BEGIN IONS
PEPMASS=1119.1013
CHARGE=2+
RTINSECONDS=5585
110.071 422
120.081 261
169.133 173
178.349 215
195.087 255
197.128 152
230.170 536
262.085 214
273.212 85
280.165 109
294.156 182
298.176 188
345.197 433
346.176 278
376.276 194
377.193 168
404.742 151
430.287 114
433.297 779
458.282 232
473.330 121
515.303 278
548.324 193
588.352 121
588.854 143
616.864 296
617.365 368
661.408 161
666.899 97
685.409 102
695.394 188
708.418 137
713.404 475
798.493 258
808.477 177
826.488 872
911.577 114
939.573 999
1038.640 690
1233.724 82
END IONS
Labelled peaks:
* 110.071 = imm(H)
* 169.133 = int. PV-CO
* 195.087 = int. HG
* 197.128 = int. PV
* 230.170 = intact tag
* 262.085 = int. TC(cam)
* 280.165 = int. VTP-H2O
* 294.156 = int. VHG
* 298.176 = int. VTP
* 345.197 = b1
* 430.287 = a2
* 458.282 = b2
* 515.303 = b3
* 588.352 = b9^2
* 588.854 = b9^2+i
* 616.864 = b10^2
* 617.365 = b10^2+i
* 661.408 = int. PTLLVH
* 685.409 = a5
* 695.394 = b5-H2O
* 713.404 = b5
* 798.493 = a6
* 808.477 = b6-H2O
* 826.488 = b6
* 911.577 = a7
* 939.573 = b7
* 1038.640 = b8
Leading candidate: (tmt)-DLGPTLLVHGVTPVTC(cam)TDL (prob. 99%)
Elemental formula: C96[13C]4H166N23[15N]O31S
Calculated mass: 2236.1976 Da
Mass error: -4.3 ppm
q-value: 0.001
Species: Homo sapiens

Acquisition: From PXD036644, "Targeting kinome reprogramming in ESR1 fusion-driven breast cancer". Species in the dataset: Homo sapiens and Mus musculus. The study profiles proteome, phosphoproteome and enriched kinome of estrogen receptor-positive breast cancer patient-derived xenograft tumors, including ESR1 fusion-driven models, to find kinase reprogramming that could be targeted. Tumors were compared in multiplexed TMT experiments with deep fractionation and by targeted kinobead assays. Sample conditions: material: patient-derived xenograft tumor; clinical group: ER-positive breast cancer; fraction: 05. Peptides were generated by digestion with trypsin. The measurements used LTQ Orbitrap as the mass spectrometer and HCD for fragmentation.